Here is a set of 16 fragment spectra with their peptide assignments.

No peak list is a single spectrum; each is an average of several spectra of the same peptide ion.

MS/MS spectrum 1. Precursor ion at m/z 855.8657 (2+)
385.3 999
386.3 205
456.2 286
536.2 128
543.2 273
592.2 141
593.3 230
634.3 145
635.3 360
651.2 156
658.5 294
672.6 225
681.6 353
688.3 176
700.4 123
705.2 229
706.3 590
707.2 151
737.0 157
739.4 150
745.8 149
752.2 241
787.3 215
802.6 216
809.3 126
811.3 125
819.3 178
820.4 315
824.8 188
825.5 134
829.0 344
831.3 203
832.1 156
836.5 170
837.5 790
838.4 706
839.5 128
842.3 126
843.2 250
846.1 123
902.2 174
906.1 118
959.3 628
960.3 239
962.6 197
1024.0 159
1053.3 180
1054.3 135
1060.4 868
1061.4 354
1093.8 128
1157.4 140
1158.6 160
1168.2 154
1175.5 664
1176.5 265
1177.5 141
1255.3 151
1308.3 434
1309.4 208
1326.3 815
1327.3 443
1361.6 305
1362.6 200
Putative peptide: GYEWDTGDEDSAPLR
Confidence: 99%
Modified residues: none; Calculated mass: 1709.7169 Da; Backbone bonds with an ion: 11 of 14; Source protein: Apoptosis regulator Bcl-2 (Bcl2, P49950)
Explained peaks: 385.3 y3 | 1060.4 y10 | 1326.3 b12 | 1175.5 y11 | 959.3 y9 | 1327.3 b12 iso1 | 1308.3 b12-H2O | 1061.4 y10 iso1 | 681.6 y12++ | 1361.6 y12 | 658.5 y6 | 456.2 y4 | 543.2 y5 | 1176.5 y11 iso1 | 752.2 b6 | 960.3 y9 iso1 | 787.3 y7 | 1309.4 b12-H2O iso1 | 386.3 y3 iso1 | 1362.6 y12 iso1 | 1053.3 b9 | 902.2 y8 | 651.2 b5 | 1168.2 b10 | 1255.3 b11 | 745.8 y13++ | 1157.4 y11-H2O | 1054.3 b9 iso1 | 536.2 b4 | 809.3 b7 | 906.1 b8-H2O

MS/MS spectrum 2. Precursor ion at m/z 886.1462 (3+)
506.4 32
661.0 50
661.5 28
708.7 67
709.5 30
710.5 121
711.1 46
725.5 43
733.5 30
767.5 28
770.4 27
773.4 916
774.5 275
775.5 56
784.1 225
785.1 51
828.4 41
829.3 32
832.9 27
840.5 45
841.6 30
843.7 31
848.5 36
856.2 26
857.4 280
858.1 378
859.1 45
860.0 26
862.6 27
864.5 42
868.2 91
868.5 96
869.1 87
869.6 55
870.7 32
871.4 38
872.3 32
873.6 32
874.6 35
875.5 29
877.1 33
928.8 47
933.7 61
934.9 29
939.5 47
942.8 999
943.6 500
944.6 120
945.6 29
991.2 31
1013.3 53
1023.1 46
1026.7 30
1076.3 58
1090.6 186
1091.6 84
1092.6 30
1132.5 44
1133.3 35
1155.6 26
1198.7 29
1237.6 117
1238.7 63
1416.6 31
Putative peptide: KKELLLDMFSDVFFGIPAVLMSR
Confidence: 99%
Modified residues: none; Calculated mass: 2655.4168 Da; Backbone bonds with an ion: 10 of 22; Source protein: Carboxylesterase 1C (Ces1c, P10959)
Explained peaks: 942.8 b16++ | 773.4 y7 | 857.4 b14++ | 774.5 y7 iso1 | 784.1 b13++ | 1090.6 y10 | 710.5 b12++ | 1237.6 y11 | 868.5 y8-H2O | 1091.6 y10 iso1 | 1238.7 y11 iso1 | 1076.3 b19++ | 1023.1 y18++ | 840.5 b7 | 725.5 b6 | 506.4 y4 | 991.2 b17++ | 841.6 b7 iso1 | 1026.7 b18++

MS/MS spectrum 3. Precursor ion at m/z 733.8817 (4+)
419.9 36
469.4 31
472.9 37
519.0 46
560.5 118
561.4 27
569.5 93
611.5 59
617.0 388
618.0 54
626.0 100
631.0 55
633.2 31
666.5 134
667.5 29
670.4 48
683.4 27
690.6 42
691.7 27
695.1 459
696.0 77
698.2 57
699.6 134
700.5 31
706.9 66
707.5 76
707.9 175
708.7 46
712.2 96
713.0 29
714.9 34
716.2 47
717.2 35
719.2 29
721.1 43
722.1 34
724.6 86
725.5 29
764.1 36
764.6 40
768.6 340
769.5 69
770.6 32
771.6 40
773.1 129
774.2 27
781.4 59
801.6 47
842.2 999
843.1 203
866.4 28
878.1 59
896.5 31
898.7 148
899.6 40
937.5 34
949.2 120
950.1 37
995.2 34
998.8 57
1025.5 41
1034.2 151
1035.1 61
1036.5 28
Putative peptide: KGAGLENPVAVTIFFGANDSTLKDENPK
Confidence: 90%
Modified residues: none; Calculated mass: 2931.4978 Da; Backbone bonds with an ion: 8 of 27; Source protein: Isoamyl acetate-hydrolyzing esterase 1 homolog (Iah1, Q711G3)
Explained peaks: 842.2 y15++ | 695.1 y13++ | 768.6 y14++ | 1034.2 y19++ | 898.7 y16++ | 699.6 b14++ | 666.5 y12++ or y18+++ | 773.1 b15++ | 949.2 y17++ | 626.0 b13++ | 569.5 b12++ | 670.4 b7 | 937.5 b10 | 866.4 b9

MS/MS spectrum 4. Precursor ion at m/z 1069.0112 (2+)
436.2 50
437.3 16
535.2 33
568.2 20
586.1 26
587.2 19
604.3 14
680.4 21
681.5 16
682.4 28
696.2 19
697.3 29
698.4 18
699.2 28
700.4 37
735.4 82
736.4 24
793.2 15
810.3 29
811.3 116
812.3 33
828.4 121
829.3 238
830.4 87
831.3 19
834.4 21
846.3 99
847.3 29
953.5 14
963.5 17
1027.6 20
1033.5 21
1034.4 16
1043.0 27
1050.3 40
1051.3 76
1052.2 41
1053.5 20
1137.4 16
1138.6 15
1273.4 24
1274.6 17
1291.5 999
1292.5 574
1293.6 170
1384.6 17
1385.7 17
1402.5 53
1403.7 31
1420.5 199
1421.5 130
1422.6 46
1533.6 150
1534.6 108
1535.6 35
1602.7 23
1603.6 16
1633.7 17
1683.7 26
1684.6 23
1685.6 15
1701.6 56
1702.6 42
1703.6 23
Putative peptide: MTANSVLEPGSSEVSLVC(cam)EK
Confidence: 99%
Modified residues: carbamidomethylation on C18; Calculated mass: 2136.0079 Da; Backbone bonds with an ion: 8 of 19
Explained peaks: 1291.5 y12 | 1292.5 y12 iso1 | 829.3 b8-NH3 | 1420.5 y13 | 1533.6 y14 | 1421.5 y13 iso1 | 828.4 b8-H2O | 1534.6 y14 iso1 | 846.3 b8 | 830.4 b8-NH3 iso1 | 735.4 y6 | 436.2 y3 | 1050.3 y9 | 700.4 b7-NH3 | 535.2 y4 | 847.3 b8 iso1 | 699.2 b7-H2O | 1683.7 b17-H2O | 586.1 b6-H2O | 1273.4 y12-H2O | 736.4 y6 iso1 | 1602.7 b16 | 834.4 y7 | 1033.5 y9-NH3 | 437.3 y3 iso1 | 1034.4 y9-NH3 iso1 | 1603.6 b16 iso1

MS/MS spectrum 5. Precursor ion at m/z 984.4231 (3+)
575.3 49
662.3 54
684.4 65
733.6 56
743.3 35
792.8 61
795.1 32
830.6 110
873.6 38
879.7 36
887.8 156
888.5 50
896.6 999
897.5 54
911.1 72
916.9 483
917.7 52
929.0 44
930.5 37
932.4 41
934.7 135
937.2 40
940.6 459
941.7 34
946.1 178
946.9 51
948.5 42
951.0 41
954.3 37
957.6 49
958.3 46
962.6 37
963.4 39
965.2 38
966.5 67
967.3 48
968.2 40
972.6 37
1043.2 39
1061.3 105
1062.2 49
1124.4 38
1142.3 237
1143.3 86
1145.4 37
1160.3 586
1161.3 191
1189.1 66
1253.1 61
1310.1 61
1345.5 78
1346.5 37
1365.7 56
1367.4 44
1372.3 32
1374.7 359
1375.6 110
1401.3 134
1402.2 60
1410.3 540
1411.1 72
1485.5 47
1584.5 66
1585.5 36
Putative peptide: LATGEDDDDEVPDLVENFDEASKNEAN
Confidence: 99%
Modified residues: none; Calculated mass: 2950.2476 Da; Backbone bonds with an ion: 13 of 26
Explained peaks: 896.6 y16++ | 1160.3 b11 | 1410.3 b26++ | 1374.7 b25++ | 1142.3 b11-H2O | 1161.3 b11 iso1 | 946.1 y17++ | 887.8 y16-NH3++ or y16-H2O++ | 1401.3 b26-H2O++ | 1061.3 b10 | 1143.3 b11-H2O iso1 | 1584.5 b15 | 1189.1 b22++ | 1310.1 b24++ | 1253.1 b23++ | 792.8 b15++ | 662.3 y6 | 575.3 y5 | 1062.2 b10 iso1 | 1485.5 b14 | 1367.4 y12 | 932.4 b9 | 1124.4 y10 | 1145.4 b21++ | 1585.5 b15 iso1 | 743.3 b14++ | 1372.3 b13

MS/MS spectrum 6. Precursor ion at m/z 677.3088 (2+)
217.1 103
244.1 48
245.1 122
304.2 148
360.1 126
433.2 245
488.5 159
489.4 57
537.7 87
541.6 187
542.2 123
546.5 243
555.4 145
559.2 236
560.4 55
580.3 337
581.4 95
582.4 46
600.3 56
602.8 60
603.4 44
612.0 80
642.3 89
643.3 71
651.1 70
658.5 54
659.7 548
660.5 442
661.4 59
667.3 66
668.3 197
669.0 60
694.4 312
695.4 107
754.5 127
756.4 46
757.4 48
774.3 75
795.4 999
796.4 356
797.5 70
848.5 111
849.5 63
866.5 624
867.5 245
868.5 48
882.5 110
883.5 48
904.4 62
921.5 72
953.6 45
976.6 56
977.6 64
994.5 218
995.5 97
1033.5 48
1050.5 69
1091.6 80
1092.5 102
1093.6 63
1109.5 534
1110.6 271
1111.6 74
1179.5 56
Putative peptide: MLDQATNFEER
Confidence: 99%
Modified residues: none; Calculated mass: 1352.6031 Da; Backbone bonds with an ion: 10 of 10
Explained peaks: 795.4 y6 | 866.5 y7 | 1109.5 y9 | 796.4 y6 iso1 | 580.3 y4 | 694.4 y5 | 1110.6 y9 iso1 | 433.2 y3 | 867.5 y7 iso1 | 546.5 y9-H2O++ | 559.2 b5 | 994.5 y8 | 668.3 precursor-H2O++ | 488.5 b4 | 304.2 y2 | 555.4 y9++ | 360.1 b3 | 542.2 b5-NH3 | 245.1 b2 | 848.5 y7-H2O | 695.4 y5 iso1 | 217.1 a2 | 1092.5 y9-NH3 | 995.5 y8 iso1 | 581.4 y4 iso1 | 642.3 b6-H2O | 1091.6 y9-H2O | 612.0 y10++ | 774.3 b7 | 921.5 b8 | 1050.5 b9 | 977.6 y8-NH3 | 1093.6 y9-NH3 iso1 | 904.4 b8-NH3 | 489.4 b4 iso1 | 1179.5 b10 | 976.6 y8-H2O | 757.4 b7-NH3 | 1033.5 b9-NH3 | 756.4 b7-H2O

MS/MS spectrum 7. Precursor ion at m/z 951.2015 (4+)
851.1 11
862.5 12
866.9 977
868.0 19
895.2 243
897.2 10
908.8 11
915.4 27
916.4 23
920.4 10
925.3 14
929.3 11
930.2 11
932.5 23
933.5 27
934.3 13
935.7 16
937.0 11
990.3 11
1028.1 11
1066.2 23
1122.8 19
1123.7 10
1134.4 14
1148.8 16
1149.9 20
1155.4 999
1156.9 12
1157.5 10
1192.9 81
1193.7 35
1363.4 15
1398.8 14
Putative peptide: ILIPGINDAVAPVTDEEHELYDHIDFDM(ox)EEFAK
Confidence: 90%
Modified residues: oxidation on M28; Calculated mass: 3800.7767 Da; Backbone bonds with an ion: 2 of 32; Source protein: Cytosolic non-specific dipeptidase (Cndp2, Q6Q0N1)
Explained peaks: 895.2 y14++ | 1192.9 y31+++

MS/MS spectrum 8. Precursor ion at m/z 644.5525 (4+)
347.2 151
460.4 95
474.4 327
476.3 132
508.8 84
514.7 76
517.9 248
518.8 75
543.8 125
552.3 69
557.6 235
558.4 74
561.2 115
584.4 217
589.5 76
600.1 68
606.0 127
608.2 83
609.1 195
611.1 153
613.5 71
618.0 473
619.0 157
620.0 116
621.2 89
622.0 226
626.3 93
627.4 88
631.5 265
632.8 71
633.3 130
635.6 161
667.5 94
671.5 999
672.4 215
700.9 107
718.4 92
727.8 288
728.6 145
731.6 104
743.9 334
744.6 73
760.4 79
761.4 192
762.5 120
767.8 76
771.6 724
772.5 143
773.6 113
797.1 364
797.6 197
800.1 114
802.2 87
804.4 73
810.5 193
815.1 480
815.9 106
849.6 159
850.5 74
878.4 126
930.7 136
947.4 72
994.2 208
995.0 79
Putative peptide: KEPGAYDWSSIVQHVC(cam)ELEGDR
Confidence: 99%
Modified residues: carbamidomethylation on C16; Calculated mass: 2574.1809 Da; Backbone bonds with an ion: 13 of 21
Explained peaks: 671.5 y11++ | 771.6 y13++ | 815.1 y14++ | 618.0 b11++ | 743.9 b19+++ | 474.4 b8++ | 727.8 y12++ | 517.9 b9++ | 622.0 y10++ | 994.2 b17++ | 761.4 b7 | 849.6 b15++ | 347.2 y3 | 476.3 y4 | 878.4 y7 | 762.5 b7 iso1 | 800.1 b14++ | 731.6 b13++ | 667.5 b12++ | 718.4 y6 | 514.7 y13+++ | 589.5 y5 | 947.4 b8

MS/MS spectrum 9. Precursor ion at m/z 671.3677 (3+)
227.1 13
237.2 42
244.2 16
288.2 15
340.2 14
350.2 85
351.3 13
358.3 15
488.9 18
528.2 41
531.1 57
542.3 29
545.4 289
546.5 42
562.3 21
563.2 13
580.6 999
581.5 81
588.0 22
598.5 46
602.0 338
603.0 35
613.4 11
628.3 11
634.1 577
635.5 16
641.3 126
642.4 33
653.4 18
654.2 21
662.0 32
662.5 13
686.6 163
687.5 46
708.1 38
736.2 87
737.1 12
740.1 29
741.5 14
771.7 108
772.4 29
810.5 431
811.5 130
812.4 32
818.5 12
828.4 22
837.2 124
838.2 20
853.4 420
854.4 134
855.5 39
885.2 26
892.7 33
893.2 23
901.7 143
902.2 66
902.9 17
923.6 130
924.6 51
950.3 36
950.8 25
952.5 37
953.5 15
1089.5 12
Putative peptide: IPEMAVPDVHLPDIQLPK
Confidence: 99%
Modified residues: none; Calculated mass: 2011.0812 Da; Backbone bonds with an ion: 12 of 17; Source protein: Periaxin (Prx, Q63425)
Explained peaks: 580.6 y10++ | 634.1 y17+++ | 810.5 y7 | 853.4 b8 | 602.0 b11++ | 545.4 b10++ | 686.6 y12++ | 901.7 y16++ | 854.4 b8 iso1 | 923.6 y8 | 811.5 y7 iso1 | 641.3 b6 | 837.2 y15++ | 771.7 y14++ | 736.2 y13++ | 531.1 y9++ | 924.6 y8 iso1 | 598.5 y5 | 708.1 b13++ | 952.5 b9 | 950.3 y17++ | 642.4 b6 iso1 | 542.3 b5 | 885.2 b16++ | 953.5 b9 iso1

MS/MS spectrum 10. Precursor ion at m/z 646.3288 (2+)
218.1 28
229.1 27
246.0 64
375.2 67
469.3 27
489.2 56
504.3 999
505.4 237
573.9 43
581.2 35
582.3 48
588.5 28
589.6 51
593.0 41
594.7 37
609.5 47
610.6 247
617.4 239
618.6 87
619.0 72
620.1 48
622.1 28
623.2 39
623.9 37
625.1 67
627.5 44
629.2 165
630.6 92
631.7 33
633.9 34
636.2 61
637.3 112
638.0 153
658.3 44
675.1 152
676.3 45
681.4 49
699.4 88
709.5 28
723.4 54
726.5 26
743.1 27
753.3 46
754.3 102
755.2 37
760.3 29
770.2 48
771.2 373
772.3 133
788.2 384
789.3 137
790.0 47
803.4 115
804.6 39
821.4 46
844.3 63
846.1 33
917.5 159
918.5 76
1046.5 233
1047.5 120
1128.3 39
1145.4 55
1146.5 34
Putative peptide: NMENWIPFLK
Confidence: 99%
Modified residues: none; Calculated mass: 1290.6431 Da; Backbone bonds with an ion: 6 of 9; Source protein: Bifunctional epoxide hydrolase 2 (Ephx2, P80299)
Explained peaks: 504.3 y4 | 788.2 b6 | 771.2 b6-NH3 | 617.4 y5 | 505.4 y4 iso1 | 1046.5 y8 | 917.5 y7 | 675.1 b5 | 789.3 b6 iso1 | 772.3 b6-NH3 iso1 | 1047.5 y8 iso1 | 803.4 y6 | 637.3 precursor-H2O++ | 618.6 y5 iso1 | 918.5 y7 iso1 | 375.2 b3 | 246.0 b2 | 489.2 b4 | 1145.4 b9 | 770.2 b6-H2O | 804.6 y6 iso1 | 1146.5 b9 iso1 | 760.3 a6 | 218.1 a2 | 229.1 b2-NH3

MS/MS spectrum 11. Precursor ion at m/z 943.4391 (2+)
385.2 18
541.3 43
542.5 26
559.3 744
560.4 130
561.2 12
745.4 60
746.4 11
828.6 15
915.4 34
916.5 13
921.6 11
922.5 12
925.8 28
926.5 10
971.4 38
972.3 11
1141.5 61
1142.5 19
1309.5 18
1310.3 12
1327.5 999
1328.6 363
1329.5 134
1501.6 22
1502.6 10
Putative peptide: LRDAC(cam)EPESGPDPSTVR
Confidence: 90%
Modified residues: carbamidomethylation on C5; Calculated mass: 1884.8636 Da; Backbone bonds with an ion: 4 of 16; Source protein: Protein bassoon (Bsn, O88778)
Explained peaks: 1327.5 b12 | 559.3 y5 | 1328.6 b12 iso1 | 560.4 y5 iso1 | 1141.5 y11 | 745.4 b6 | 541.3 y5-H2O | 971.4 b8 | 915.4 y9 | 1501.6 y14 | 1142.5 y11 iso1 | 1309.5 b12-H2O | 385.2 b3 | 916.5 y9 iso1 | 1310.3 b12-H2O iso1 | 972.3 b8 iso1 | 746.4 b6 iso1 | 1502.6 y14 iso1

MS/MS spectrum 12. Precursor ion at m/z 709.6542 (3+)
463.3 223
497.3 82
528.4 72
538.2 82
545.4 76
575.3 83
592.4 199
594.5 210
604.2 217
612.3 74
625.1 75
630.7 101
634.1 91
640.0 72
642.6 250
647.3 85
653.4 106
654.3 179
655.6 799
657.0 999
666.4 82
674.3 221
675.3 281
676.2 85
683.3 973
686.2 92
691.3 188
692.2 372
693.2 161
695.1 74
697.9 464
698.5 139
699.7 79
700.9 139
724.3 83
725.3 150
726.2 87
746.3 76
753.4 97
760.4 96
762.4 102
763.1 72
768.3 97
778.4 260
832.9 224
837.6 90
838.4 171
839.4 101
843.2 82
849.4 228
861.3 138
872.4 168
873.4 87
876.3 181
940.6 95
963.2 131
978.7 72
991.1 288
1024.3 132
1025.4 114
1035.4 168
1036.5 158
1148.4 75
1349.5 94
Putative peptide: LAC(cam)C(cam)VVGTSNSEAWESQTK
Confidence: 90%
Modified residues: carbamidomethylation on C3 and carbamidomethylation on C4; Calculated mass: 2125.9409 Da; Backbone bonds with an ion: 10 of 18; Source protein: Extracellular superoxide dismutase [Cu-Zn] (Sod3, Q08420)
Explained peaks: 991.1 b18++ | 778.4 y6 | 849.4 y7 | 832.9 b15++ | 463.3 y4 | 604.2 b5 | 592.4 y5 | 876.3 b16++ | 762.4 y14++ | 768.3 b14++ | 760.4 b7 | 940.6 b17++ | 634.1 y11++ | 575.3 b11++ or y5-NH3 | 666.4 b13-H2O++ | 640.0 b12++

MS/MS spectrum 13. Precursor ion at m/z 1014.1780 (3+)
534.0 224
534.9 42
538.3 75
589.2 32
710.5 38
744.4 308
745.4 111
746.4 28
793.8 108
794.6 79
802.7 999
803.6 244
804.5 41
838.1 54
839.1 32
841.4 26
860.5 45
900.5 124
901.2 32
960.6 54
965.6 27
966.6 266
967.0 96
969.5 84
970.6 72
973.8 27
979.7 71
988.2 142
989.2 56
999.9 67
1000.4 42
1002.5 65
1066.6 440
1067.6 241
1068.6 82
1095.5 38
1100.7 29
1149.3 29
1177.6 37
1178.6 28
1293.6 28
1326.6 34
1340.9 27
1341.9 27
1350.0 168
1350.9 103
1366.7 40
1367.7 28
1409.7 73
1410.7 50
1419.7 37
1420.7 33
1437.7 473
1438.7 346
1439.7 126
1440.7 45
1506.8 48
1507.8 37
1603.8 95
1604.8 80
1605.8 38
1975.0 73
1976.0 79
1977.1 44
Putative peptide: GSPTPSGTRPTAGQAAPPSQQPPKPQEQSR
Confidence: 90%
Modified residues: none; Calculated mass: 3039.5122 Da; Backbone bonds with an ion: 9 of 29; Source protein: Protein piccolo (Pclo, Q9JKS6)
Explained peaks: 802.7 y14++ | 1437.7 b16 | 1066.6 y9 | 1438.7 b16 iso1 | 744.4 y6 | 1067.6 y9 iso1 | 534.0 y9++ | 1350.0 y26++ | 988.2 b21++ | 900.5 y26+++ | 745.4 y6 iso1 | 1603.8 y14 | 969.5 y8 | 1604.8 y14 iso1 | 1976.0 b21 iso1 | 1409.7 y12 | 1975.0 b21 | 838.1 y15++ | 1410.7 y12 iso1 | 1506.8 y13 | 1366.7 b15 | 710.5 b16-H2O++ | 1507.8 y13 iso1 | 1177.6 y10-NH3 | 1419.7 b16-H2O | 1149.3 b24++ | 1100.7 y21++ | 1367.7 b15 iso1 | 841.4 b9

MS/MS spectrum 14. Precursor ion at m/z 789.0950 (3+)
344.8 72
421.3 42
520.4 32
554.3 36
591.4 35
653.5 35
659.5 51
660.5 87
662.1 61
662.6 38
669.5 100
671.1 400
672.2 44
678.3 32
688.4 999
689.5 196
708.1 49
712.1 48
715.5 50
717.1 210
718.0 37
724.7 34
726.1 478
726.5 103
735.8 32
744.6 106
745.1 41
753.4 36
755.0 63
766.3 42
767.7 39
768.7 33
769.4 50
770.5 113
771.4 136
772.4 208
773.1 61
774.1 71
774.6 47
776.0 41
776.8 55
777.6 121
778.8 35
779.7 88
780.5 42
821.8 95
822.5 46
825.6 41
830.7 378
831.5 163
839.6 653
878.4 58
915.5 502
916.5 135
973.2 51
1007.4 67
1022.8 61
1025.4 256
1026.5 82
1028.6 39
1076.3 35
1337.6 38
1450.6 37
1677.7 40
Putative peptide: ITYYHLSFPTNIQVPAVVFR
Confidence: 99%
Modified residues: none; Calculated mass: 2364.2630 Da; Backbone bonds with an ion: 11 of 19
Explained peaks: 688.4 y6 | 839.6 b14++ | 915.5 y8 | 726.1 b12++ | 671.1 y12++ | 830.7 b14-H2O++ | 1025.4 b8 | 717.1 b12-H2O++ | 689.5 y6 iso1 | 916.5 y8 iso1 | 770.5 y7-NH3 | 744.6 y13++ | 669.5 b11++ | 660.5 b11-H2O++ | 1026.5 b8 iso1 | 344.8 y6++ | 1007.4 b8-H2O | 1022.8 b18++ | 878.4 b7 | 973.2 b17++ | 769.4 y7-H2O | 421.3 y3 | 1677.7 b14 | 1028.6 y9 | 1337.6 b11 | 1450.6 b12 | 1076.3 y18++ | 591.4 y5 | 678.3 b5 | 520.4 y4

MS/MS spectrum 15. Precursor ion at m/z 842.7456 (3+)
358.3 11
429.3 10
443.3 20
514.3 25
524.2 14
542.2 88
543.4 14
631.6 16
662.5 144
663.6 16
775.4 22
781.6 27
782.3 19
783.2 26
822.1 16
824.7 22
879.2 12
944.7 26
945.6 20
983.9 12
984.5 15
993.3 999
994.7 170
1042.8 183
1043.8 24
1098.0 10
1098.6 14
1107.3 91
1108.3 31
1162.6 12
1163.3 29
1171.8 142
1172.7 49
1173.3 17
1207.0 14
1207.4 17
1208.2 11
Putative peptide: LAEEVPMDVASYLYTGDFHQLK
Confidence: 90%
Modified residues: none; Calculated mass: 2525.2148 Da; Backbone bonds with an ion: 5 of 21; Source protein: Metabotropic glycine receptor (Gpr158, D4A6L0)
Explained peaks: 993.3 y17++ | 1042.8 y18++ | 662.5 y17+++ | 1171.8 y20++ | 1107.3 y19++ | 542.2 b5 | 781.6 y20+++ | 944.7 y16++ | 514.3 a5

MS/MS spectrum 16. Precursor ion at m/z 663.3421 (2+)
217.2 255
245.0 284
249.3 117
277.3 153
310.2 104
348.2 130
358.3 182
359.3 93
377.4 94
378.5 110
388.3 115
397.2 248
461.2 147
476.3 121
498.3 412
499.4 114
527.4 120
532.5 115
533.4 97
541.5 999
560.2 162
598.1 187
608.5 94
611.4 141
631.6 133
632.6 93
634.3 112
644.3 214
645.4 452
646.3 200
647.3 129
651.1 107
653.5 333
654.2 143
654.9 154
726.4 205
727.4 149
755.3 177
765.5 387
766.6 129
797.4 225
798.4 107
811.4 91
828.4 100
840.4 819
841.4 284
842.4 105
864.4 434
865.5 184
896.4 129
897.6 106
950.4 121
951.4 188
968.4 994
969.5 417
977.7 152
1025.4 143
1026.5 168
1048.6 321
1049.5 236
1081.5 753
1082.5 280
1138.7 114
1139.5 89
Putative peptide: MLIQNDITSYK
Confidence: 99%
Modified residues: none; Calculated mass: 1324.6697 Da; Backbone bonds with an ion: 8 of 10; Source protein: Acyl-coenzyme A synthetase ACSM3, mitochondrial (Acsm3, Q6SKG1)
Explained peaks: 541.5 y9++ | 968.4 y8 | 840.4 y7 | 1081.5 y9 | 969.5 y8 iso1 | 498.3 y4 | 245.0 b2 | 841.4 y7 iso1 | 1082.5 y9 iso1 | 217.2 a2 | 397.2 y3 | 726.4 y6 | 951.4 y8-NH3 | 358.3 b3 | 654.2 precursor-H2O++ | 611.4 y5 | 950.4 y8-H2O | 499.4 y4 iso1 | 310.2 y2 | 828.4 b7 | 811.4 b7-NH3

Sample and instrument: Species sampled: Rattus norvegicus. Peptide fragmentation: CID. Fragment m/z values are accurate only to about 0.5.